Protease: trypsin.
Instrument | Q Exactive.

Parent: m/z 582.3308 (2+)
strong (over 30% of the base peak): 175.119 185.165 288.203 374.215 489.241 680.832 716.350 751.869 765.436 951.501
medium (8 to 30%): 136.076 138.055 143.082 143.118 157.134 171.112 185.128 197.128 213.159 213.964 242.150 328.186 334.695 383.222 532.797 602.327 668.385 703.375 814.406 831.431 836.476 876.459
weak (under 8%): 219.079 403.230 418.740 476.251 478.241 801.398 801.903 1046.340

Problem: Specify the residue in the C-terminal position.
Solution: The residue is arginine (R).

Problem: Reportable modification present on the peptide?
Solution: No modification to report.

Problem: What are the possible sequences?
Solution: VLDAPHKDLR, 0.99

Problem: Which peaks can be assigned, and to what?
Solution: 175.119 = y1 | 288.203 = y2 | 403.230 = y3 | 668.385 = y5 | 334.695 = y5(2+) | 765.436 = y6 | 383.222 = y6(2+) | 836.476 = y7 | 418.740 = y7(2+) | 951.501 = y8 | 476.251 = y8(2+) | 532.797 = y9(2+) | 213.159 = b2 | 328.186 = b3 | 876.459 = b8 | 374.215 = y6-H2O(2+) | 185.165 = a2 | 478.241 = internal PHKD

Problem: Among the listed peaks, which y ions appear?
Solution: y1, y2, y3, y5, y6, y7, y8 and y9.

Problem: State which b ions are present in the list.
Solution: b2, b3 and b8.

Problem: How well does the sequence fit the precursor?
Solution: +1.0 ppm, based on a calculated m/z of 582.3302.

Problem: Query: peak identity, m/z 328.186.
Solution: Peak m/z 328.186 -> b3: the first 3 residues (VLD), charge 1+.